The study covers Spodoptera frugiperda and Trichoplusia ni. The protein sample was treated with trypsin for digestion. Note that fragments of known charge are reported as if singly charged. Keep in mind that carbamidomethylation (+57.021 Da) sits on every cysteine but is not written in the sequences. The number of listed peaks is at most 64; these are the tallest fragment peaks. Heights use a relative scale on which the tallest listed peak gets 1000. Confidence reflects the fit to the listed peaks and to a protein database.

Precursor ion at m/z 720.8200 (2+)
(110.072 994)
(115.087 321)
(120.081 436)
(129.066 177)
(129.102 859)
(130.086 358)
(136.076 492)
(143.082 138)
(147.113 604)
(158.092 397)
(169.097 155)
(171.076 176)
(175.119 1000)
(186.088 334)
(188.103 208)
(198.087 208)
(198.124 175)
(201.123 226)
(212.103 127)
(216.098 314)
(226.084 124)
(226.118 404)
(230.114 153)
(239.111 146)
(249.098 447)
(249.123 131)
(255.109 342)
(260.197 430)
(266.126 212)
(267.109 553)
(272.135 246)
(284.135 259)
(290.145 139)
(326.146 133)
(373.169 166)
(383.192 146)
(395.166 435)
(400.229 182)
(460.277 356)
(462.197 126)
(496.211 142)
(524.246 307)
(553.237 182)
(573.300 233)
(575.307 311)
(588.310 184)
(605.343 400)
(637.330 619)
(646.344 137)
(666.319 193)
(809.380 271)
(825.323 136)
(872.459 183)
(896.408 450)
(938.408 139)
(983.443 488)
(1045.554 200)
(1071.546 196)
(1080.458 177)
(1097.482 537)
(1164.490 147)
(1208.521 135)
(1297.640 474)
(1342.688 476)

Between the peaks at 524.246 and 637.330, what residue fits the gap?
The interval measures 113.084 and matches leucine or isoleucine (L/I), residue mass 113.084.

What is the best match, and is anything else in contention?
* NTQNSSGDLSFDR (high, 99%)

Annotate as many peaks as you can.
  175.119 y1
  290.145 y2
  524.246 y4
  637.330 y5
  809.380 y7
  896.408 y8
  983.443 y9
  1097.482 y10
  216.098 b2
  158.092 y1-NH3
  272.135 y2-H2O
  1080.458 y10-NH3
  1208.521 y11-NH3
  198.087 b2-H2O
  326.146 b3-H2O
  188.103 a2
  373.169 internal SGDL
  120.081 immonium F

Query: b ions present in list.
b2.